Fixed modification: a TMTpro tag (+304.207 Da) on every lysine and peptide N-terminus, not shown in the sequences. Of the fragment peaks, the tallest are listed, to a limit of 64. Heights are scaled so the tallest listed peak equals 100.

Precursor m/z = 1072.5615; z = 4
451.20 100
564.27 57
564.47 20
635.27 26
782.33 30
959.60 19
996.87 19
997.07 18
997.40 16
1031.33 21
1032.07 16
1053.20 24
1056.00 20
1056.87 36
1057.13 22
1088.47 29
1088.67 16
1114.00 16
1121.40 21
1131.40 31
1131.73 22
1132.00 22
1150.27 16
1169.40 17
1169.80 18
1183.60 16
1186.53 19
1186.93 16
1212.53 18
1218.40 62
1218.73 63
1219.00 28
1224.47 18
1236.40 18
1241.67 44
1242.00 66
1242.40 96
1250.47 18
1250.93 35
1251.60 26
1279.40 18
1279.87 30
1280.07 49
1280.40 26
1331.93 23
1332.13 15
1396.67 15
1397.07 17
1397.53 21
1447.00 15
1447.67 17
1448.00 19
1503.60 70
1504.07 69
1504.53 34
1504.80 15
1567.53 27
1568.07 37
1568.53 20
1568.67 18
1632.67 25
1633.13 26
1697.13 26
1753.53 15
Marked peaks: {"y1 +K": 451.20, "y2 +L": 564.27, "y3 +A": 635.27, "y4 +M(+15.99)": 782.33, "y15 2+": 1088.67, "b13 2+": 1056.87, "b14 2+ +E": 1121.40, "b15 2+ +M": 1186.53, "b16 2+ +Q": 1250.93, "b17 2+ +Y": 1331.93, "b18 2+ +E": 1397.07, "b19 2+ +T": 1447.67, "b20 2+ +L": 1503.60, "b21 2+ +Q": 1568.07, "b22 2+ +E": 1632.67, "b23 2+ +E": 1697.13, "b24 2+ +L": 1753.53, "b16-H2O 2+": 1241.67}
Assignment: QVLDNLTM(+15.99)EKSDLEMQYETLQEELM(+15.99)ALK [leaning] or QVLDNLTMEKSDLEM(+15.99)QYETLQEELM(+15.99)ALK [doubtful]
Too few site-determining ions to place the modification firmly.
Species: Homo sapiens

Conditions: The sample was taken from Homo sapiens. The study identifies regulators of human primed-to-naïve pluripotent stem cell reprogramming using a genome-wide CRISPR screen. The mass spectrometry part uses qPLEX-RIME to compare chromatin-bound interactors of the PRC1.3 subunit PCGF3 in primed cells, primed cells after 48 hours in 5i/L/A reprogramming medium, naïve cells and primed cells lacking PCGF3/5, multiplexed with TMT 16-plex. The sample: material: pluripotent stem cell chromatin; extract: anti-PCGF3+5 chromatin immunoprecipitation (RIME). The digest was prepared with trypsin. Acquisition: CID on Orbitrap Fusion Lumos. MS2 resolution: low (0.5 m/z tolerance).